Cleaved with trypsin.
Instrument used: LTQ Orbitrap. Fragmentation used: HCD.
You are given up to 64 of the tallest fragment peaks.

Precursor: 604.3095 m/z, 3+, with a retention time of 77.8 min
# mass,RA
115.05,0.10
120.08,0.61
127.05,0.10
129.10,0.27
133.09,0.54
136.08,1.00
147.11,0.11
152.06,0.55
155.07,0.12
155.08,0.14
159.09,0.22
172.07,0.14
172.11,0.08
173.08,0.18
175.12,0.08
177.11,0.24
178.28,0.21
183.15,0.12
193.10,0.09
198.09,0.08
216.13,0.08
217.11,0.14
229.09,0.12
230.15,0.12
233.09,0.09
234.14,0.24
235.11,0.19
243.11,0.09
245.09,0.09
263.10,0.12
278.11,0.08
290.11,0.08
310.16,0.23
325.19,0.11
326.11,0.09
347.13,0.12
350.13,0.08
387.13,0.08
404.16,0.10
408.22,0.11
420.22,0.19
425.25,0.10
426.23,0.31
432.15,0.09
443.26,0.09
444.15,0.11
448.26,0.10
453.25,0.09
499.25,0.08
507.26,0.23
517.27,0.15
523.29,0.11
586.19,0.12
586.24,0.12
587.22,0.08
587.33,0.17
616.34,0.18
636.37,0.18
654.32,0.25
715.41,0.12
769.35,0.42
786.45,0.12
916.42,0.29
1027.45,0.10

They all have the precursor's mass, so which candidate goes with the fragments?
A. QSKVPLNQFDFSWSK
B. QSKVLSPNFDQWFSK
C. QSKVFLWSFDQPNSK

A: QSKVPLNQFDFSWSK. Matched b and y ions by option: 9 for A, 3 for B and 3 for C.

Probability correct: 0.99
Matched peaks: 120.08 is F immonium, 129.10 is y1-18, 147.11 is y1, 159.09 is W immonium, 198.09 is b2-18, 216.13 is y2-18, 234.14 is y2, 325.19 is PLN internal, 350.13 is DFS internal, 420.22 is y3, 425.25 is b4-18, 426.23 is b4-17, 443.26 is b4, 448.26 is b8^2, 453.25 is PLNQ internal, 507.26 is y4, 523.29 is b5-17, 636.37 is b6-17, 654.32 is y5, 769.35 is y6, 916.42 is y7, 1027.45 is y8-17